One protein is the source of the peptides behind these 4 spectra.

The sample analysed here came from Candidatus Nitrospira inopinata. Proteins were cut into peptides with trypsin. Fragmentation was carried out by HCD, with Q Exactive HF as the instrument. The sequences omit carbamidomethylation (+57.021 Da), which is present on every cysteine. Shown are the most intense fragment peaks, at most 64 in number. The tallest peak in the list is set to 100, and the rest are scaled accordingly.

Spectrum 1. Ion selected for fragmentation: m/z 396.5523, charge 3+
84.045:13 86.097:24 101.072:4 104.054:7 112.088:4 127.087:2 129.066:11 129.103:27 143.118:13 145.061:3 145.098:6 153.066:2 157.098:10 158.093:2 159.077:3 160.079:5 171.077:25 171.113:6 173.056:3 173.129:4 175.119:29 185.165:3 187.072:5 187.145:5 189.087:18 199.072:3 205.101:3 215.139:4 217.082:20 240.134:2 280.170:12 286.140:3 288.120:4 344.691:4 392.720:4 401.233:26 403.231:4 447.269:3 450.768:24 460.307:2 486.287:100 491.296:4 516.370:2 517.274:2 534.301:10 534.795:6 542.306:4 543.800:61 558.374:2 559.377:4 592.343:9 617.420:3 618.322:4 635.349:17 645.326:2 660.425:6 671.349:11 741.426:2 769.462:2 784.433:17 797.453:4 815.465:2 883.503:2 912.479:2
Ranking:
- TDAVLERVER [confident]
Ions assigned:
84.045 13 imm(E-H2O)
86.097 24 imm(L/I)
101.072 4 unassigned
104.054 7 unassigned
112.088 4 imm(R-NH3)
127.087 2 unassigned
129.066 11 unassigned
129.103 27 unassigned
143.118 13 int AV-CO
145.061 3 unassigned
145.098 6 unassigned
153.066 2 unassigned
157.098 10 unassigned
158.093 2 y1-NH3+
159.077 3 int DA-CO
160.079 5 unassigned
171.077 25 unassigned
171.113 6 int AV
173.056 3 unassigned
173.129 4 unassigned
175.119 29 y1+
185.165 3 unassigned
187.072 5 int DA
187.145 5 unassigned
189.087 18 a2+
199.072 3 b2-H2O+
205.101 3 unassigned
215.139 4 unassigned
217.082 20 b2+
240.134 2 unassigned
280.170 12 y4++
286.140 3 int DAV
288.120 4 b3+
344.691 4 y5++
392.720 4 y6-NH3++
401.233 26 y6++
403.231 4 y3+
447.269 3 unassigned
450.768 24 y7++
460.307 2 unassigned
486.287 100 y8++
491.296 4 unassigned
516.370 2 unassigned
517.274 2 unassigned
534.301 10 unassigned
534.795 6 y9-H2O++
542.306 4 y4-NH3+
543.800 61 y9++
558.374 2 unassigned
559.377 4 unassigned
592.343 9 unassigned
617.420 3 unassigned
618.322 4 unassigned
635.349 17 unassigned
645.326 2 unassigned
660.425 6 unassigned
671.349 11 y5-NH3+
741.426 2 unassigned
769.462 2 unassigned
784.433 17 y6-NH3+
797.453 4 unassigned
815.465 2 unassigned
883.503 2 y7-NH3+
912.479 2 unassigned

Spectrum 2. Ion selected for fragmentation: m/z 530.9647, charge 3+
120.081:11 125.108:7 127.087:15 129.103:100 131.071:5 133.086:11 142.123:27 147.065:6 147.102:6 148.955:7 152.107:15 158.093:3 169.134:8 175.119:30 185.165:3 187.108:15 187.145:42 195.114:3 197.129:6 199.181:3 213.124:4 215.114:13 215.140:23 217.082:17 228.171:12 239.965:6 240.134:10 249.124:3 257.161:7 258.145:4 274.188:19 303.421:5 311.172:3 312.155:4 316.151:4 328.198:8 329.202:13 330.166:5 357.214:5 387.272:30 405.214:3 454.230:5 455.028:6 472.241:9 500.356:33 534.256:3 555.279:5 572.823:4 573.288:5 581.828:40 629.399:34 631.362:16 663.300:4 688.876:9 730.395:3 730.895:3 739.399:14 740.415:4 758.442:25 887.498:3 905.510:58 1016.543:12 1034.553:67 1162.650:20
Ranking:
- LTDVKEFEELIVR [confident]
Ions assigned:
120.081 11 imm(F)
125.108 7 unassigned
127.087 15 unassigned
129.103 100 unassigned
131.071 5 unassigned
133.086 11 unassigned
142.123 27 unassigned
147.065 6 unassigned
147.102 6 unassigned
148.955 7 unassigned
152.107 15 unassigned
158.093 3 y1-NH3+
169.134 8 unassigned
175.119 30 y1+
185.165 3 unassigned
187.108 15 unassigned
187.145 42 a2+
195.114 3 unassigned
197.129 6 b2-H2O+
199.181 3 unassigned
213.124 4 unassigned
215.114 13 unassigned
215.140 23 b2+
217.082 17 int TD
228.171 12 int VK
239.965 6 unassigned
240.134 10 int KE-H2O
249.124 3 unassigned
257.161 7 y2-NH3+
258.145 4 int KE
274.188 19 y2+
303.421 5 unassigned
311.172 3 unassigned
312.155 4 b3-H2O+
316.151 4 int TDV
328.198 8 unassigned
329.202 13 unassigned
330.166 5 b3+
357.214 5 int VKE
387.272 30 y3+
405.214 3 int KEF
454.230 5 unassigned
455.028 6 unassigned
472.241 9 int DVKE
500.356 33 y4+
534.256 3 int KEFE
555.279 5 unassigned
572.823 4 y9-H2O++
573.288 5 unassigned
581.828 40 y9++
629.399 34 y5+
631.362 16 y10++
663.300 4 unassigned
688.876 9 y11++
730.395 3 y12-H2O++
730.895 3 y12-H2O++ isotope
739.399 14 y12++
740.415 4 unassigned
758.442 25 y6+
887.498 3 y7-H2O+
905.510 58 y7+
1016.543 12 y8-H2O+
1034.553 67 y8+
1162.650 20 y9+

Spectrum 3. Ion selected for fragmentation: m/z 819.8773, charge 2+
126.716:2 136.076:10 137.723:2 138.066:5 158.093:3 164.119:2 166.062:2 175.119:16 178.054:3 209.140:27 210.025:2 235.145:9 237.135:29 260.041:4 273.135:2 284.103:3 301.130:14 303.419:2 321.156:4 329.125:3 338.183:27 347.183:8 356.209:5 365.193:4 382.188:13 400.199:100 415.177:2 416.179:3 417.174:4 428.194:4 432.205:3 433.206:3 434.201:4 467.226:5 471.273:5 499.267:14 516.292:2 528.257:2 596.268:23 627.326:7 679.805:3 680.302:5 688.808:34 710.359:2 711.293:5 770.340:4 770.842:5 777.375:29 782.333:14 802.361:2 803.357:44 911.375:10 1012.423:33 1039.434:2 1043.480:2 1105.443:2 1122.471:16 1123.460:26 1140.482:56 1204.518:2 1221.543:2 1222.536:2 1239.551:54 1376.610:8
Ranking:
- VYHVQTEADEEYR [confident]
Ions assigned:
126.716 2 unassigned
136.076 10 imm(Y)
137.723 2 unassigned
138.066 5 unassigned
158.093 3 y1-NH3+
164.119 2 unassigned
166.062 2 unassigned
175.119 16 y1+
178.054 3 unassigned
209.140 27 int HV-CO
210.025 2 unassigned
235.145 9 a2+
237.135 29 int HV
260.041 4 unassigned
273.135 2 int YH-CO
284.103 3 unassigned
301.130 14 int YH
303.419 2 unassigned
321.156 4 y2-NH3+
329.125 3 unassigned
338.183 27 y2+
347.183 8 unassigned
356.209 5 unassigned
365.193 4 int HVQ
382.188 13 b3-H2O+
400.199 100 b3+
415.177 2 unassigned
416.179 3 unassigned
417.174 4 unassigned
428.194 4 unassigned
432.205 3 unassigned
433.206 3 unassigned
434.201 4 unassigned
467.226 5 y3+
471.273 5 a4+
499.267 14 b4+
516.292 2 unassigned
528.257 2 int YHVQ
596.268 23 y4+
627.326 7 b5+
679.805 3 y11-H2O++
680.302 5 y11-NH3++
688.808 34 y11++
710.359 2 b6-H2O+
711.293 5 y5+
770.340 4 y12++
770.842 5 y12++ isotope
777.375 29 unassigned
782.333 14 y6+
802.361 2 unassigned
803.357 44 unassigned
911.375 10 y7+
1012.423 33 y8+
1039.434 2 unassigned
1043.480 2 b9+
1105.443 2 unassigned
1122.471 16 y9-H2O+
1123.460 26 y9-NH3+
1140.482 56 y9+
1204.518 2 unassigned
1221.543 2 y10-H2O+
1222.536 2 y10-H2O+ isotope
1239.551 54 y10+
1376.610 8 y11+

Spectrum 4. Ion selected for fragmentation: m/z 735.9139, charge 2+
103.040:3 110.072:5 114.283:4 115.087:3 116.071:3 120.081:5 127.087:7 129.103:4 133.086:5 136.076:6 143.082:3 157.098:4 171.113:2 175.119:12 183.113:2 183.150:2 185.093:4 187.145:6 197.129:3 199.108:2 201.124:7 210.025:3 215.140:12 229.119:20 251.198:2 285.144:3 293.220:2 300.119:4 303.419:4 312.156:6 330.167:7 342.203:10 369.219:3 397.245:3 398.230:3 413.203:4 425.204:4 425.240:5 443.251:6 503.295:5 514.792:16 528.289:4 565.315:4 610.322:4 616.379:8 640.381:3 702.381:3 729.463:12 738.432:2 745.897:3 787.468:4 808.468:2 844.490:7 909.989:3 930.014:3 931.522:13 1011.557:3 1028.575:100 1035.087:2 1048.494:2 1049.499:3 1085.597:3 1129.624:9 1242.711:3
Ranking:
- LDLTPSDIINTIR [confident]
Ions assigned:
103.040 3 unassigned
110.072 5 unassigned
114.283 4 unassigned
115.087 3 unassigned
116.071 3 unassigned
120.081 5 unassigned
127.087 7 unassigned
129.103 4 unassigned
133.086 5 unassigned
136.076 6 unassigned
143.082 3 unassigned
157.098 4 int PS-CO
171.113 2 int TP-CO
175.119 12 y1+
183.113 2 unassigned
183.150 2 unassigned
185.093 4 int PS
187.145 6 int LT-CO
197.129 3 int LT-H2O
199.108 2 int TP
201.124 7 a2+
210.025 3 unassigned
215.140 12 int LT
229.119 20 b2+
251.198 2 unassigned
285.144 3 unassigned
293.220 2 unassigned
300.119 4 int PSD
303.419 4 unassigned
312.156 6 int DLT-H2O
330.167 7 int DLT
342.203 10 b3+
369.219 3 unassigned
397.245 3 unassigned
398.230 3 unassigned
413.203 4 int PSDI
425.204 4 unassigned
425.240 5 b4-H2O+
443.251 6 b4+
503.295 5 y4+
514.792 16 y9++
528.289 4 unassigned
565.315 4 y10++
610.322 4 unassigned
616.379 8 y5+
640.381 3 unassigned
702.381 3 unassigned
729.463 12 y6+
738.432 2 unassigned
745.897 3 unassigned
787.468 4 unassigned
808.468 2 unassigned
844.490 7 y7+
909.989 3 unassigned
930.014 3 unassigned
931.522 13 y8+
1011.557 3 y9-NH3+
1028.575 100 y9+
1035.087 2 unassigned
1048.494 2 unassigned
1049.499 3 unassigned
1085.597 3 unassigned
1129.624 9 y10+
1242.711 3 y11+

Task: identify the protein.
Multidrug efflux system protein (acrB, A0A0S4KMK0).

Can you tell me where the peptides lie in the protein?
LDLTPSDIINTIR (198-210), LTDVKEFEELIVR (242-254), TDAVLERVER (584-593), VYHVQTEADEEYR (764-776).

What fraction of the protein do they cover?
49 of its 1049 residues (5%).